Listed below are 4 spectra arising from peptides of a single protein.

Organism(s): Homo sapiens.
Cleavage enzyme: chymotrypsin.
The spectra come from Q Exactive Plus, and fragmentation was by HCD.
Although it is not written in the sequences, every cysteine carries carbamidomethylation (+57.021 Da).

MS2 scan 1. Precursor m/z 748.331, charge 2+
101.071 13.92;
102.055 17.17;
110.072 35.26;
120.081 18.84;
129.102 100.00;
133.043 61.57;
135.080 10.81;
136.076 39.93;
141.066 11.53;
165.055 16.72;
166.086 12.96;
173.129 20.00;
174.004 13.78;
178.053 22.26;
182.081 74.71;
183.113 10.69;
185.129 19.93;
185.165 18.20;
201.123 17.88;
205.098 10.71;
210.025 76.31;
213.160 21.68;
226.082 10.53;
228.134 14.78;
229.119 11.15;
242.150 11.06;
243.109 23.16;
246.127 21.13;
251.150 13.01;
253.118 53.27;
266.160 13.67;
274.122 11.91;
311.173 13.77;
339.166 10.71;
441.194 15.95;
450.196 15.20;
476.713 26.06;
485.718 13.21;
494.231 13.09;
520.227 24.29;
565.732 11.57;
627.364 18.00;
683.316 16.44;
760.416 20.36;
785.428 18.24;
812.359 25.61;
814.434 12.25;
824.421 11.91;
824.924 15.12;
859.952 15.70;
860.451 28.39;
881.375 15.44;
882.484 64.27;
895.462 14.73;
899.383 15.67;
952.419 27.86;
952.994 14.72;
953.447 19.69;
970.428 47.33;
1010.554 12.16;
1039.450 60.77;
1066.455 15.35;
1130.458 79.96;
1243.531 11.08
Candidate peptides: {"IHLM(+15.99)GDESACIAY": "99%"}
Matched peaks:
182.081 y1
253.118 y2
251.150 b2
683.316 b6
812.359 b7
899.383 b8
450.196 b8^2+
970.428 b9
485.718 b9^2+
1130.458 b10
565.732 b10^2+
1243.531 b11
881.375 b8-18
441.194 b8-18^2+
952.419 b9-18
476.713 b9-18^2+
1066.455 b10-64
102.055 Imm-E
110.072 Imm-H
133.043 Imm-C(cam)
136.076 Imm-Y

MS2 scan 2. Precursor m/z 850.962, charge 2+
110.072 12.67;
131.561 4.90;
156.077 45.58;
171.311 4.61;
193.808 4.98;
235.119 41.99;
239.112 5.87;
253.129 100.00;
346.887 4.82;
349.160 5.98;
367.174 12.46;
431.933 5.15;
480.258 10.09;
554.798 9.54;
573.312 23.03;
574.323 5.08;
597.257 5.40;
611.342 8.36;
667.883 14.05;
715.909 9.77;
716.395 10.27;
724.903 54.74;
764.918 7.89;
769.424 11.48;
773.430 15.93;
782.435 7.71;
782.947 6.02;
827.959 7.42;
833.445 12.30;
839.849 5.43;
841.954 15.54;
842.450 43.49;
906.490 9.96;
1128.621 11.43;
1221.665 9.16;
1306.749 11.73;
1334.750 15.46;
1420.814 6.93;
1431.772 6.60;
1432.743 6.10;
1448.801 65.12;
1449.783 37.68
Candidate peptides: {"SRNSKPVHTTILNPH": "99%"}
Matched peaks:
156.077 y1
253.129 y2
367.174 y3
480.258 y4
1128.621 y10
573.312 b5
906.490 b8
554.798 b10^2+
1221.665 b11
611.342 b11^2+
1334.750 b12
667.883 b12^2+
1448.801 b13
724.903 b13^2+
773.430 b14^2+
235.119 y2-18
349.160 y3-18
1431.772 b13-17
716.395 b13-17^2+
764.918 b14-17^2+
1420.814 a13
841.954 parent-18^2+
842.450 parent-17^2+
239.112 internal-HT
110.072 Imm-H

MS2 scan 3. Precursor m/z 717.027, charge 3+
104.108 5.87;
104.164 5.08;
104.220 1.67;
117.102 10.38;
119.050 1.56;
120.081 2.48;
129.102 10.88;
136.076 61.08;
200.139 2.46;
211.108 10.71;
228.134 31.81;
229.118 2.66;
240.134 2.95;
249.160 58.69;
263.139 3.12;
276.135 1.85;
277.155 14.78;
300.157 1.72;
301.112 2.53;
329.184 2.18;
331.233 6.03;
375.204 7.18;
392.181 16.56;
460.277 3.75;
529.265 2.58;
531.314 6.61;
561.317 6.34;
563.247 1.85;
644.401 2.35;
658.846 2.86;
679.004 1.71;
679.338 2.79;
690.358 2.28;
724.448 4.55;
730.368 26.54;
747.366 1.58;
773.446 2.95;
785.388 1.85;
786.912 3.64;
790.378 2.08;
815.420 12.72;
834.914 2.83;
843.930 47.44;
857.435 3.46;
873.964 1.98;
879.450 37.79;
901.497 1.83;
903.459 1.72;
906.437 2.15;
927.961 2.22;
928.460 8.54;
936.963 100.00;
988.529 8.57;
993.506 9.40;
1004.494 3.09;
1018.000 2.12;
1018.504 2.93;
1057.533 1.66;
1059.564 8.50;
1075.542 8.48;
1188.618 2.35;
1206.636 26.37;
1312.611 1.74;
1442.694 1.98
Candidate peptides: {"YLDAGGIPRTAQSEETRVW": "99%"}
Matched peaks:
561.317 y4
906.437 y7
786.912 y13^2+
815.420 y14^2+
843.930 y15^2+
879.450 y16^2+
936.963 y17^2+
993.506 y18^2+
277.155 b2
392.181 b3
730.368 b14^2+
927.961 y17-18^2+
928.460 y17-17^2+
1442.694 b14-17
249.160 a2
228.134 internal-GGI
229.118 internal-LD
300.157 internal-LDA
301.112 internal-DAGG
136.076 Imm-Y

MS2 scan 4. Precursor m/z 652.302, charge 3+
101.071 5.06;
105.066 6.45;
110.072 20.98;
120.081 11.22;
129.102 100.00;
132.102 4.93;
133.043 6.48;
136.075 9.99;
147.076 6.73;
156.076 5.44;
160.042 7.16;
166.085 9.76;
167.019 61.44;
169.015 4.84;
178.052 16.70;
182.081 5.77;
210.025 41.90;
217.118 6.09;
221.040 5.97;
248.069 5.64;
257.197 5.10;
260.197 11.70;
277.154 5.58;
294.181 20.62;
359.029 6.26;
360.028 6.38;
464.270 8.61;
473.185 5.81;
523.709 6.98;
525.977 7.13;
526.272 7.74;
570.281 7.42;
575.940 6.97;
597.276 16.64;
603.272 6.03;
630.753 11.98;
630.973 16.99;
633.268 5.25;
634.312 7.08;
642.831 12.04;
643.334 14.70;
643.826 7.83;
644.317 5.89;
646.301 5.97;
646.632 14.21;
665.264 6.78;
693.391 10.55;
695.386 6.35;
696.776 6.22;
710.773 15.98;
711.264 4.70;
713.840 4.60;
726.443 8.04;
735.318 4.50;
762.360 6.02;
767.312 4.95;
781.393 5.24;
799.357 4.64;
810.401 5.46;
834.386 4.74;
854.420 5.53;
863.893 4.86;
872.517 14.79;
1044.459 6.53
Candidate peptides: {"SCM(+15.99)HRQETVDCLKKF": "95%"}
Matched peaks:
166.085 y1
294.181 y2
695.386 y5
570.281 y9^2+
634.312 y10^2+
854.420 y13^2+
248.069 b2
473.185 b7^2+
523.709 b8^2+
630.753 b10^2+
710.773 b11^2+
767.312 b12^2+
277.154 y2-17
646.301 parent-18^3+
646.632 parent-17^3+
101.071 Imm-Q
110.072 Imm-H
120.081 Imm-F
133.043 Imm-C(cam)

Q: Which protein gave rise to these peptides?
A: Calcium/calmodulin-dependent protein kinase type II subunit alpha (CAMK2A, Q9UQM7).

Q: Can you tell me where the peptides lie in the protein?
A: SCMHRQETVDCLKKF (279-293), SRNSKPVHTTILNPH (404-418), IHLMGDESACIAY (419-431), YLDAGGIPRTAQSEETRVW (437-455).

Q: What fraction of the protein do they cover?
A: The covered part amounts to 62 of 478 residues (13%).